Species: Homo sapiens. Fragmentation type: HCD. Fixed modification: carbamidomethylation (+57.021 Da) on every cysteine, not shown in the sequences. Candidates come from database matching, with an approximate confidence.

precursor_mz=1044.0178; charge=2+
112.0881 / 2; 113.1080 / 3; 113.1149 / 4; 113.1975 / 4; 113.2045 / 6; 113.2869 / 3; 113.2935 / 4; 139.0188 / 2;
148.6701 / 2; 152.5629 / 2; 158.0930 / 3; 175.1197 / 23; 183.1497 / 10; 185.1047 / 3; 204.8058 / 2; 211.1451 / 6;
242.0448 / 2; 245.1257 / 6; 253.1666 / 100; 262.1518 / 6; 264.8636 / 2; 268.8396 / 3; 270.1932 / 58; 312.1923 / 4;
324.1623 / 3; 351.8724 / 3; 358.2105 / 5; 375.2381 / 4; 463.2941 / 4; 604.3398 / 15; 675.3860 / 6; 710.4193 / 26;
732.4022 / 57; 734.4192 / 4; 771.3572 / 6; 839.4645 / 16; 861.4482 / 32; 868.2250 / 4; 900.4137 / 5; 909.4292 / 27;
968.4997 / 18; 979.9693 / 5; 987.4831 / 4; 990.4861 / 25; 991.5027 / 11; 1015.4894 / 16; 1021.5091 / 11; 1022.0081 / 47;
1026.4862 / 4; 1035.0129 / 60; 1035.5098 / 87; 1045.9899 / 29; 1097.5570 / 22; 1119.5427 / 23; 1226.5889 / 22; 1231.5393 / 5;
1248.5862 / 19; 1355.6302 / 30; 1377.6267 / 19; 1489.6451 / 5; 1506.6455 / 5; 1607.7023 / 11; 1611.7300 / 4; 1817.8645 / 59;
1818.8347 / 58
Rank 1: LRPLTEEEEEEGAGATLSR
Est. probability: 99%
Monoisotopic mass: 2086.0178 Da
Error: +1.5 ppm
Explained intensity: 78%
Bonds covered: 16 of 18
Source protein: Baculoviral IAP repeat-containing protein 7 (BIRC7, Q96CA5)
Species: Homo sapiens
Order not fixed by the main ion series: P3-L4, G14-A15
Interpreted peaks: 175.1197 y1, 262.1518 y2, 375.2381 y3, 604.3398 y6, 675.3860 y7, 732.4022 y8, 861.4482 y9, 990.4861 y10, 1119.5427 y11, 1248.5862 y12, 1377.6267 y13, 1506.6455 y14, 1607.7023 y15, 1817.8645 y17, 909.4292 y17(2+), 987.4831 y18(2+), 270.1932 b2, 710.4193 b6, 839.4645 b7, 968.4997 b8, 1097.5570 b9, 1226.5889 b10, 1355.6302 b11, 1611.7300 b15, 158.0930 y1-NH3, 245.1257 y2-NH3, 358.2105 y3-NH3, 1231.5393 y12-NH3, 1489.6451 y14-NH3, 900.4137 y17-H2O(2+), 253.1666 b2-NH3, 463.2941 b4-NH3, 1035.0129 precursor-H2O(2+), 1035.5098 precursor-NH3(2+), 183.1497 internal PL-CO, 211.1451 internal PL, 312.1923 internal PLT, 112.0881 R-NH3 immonium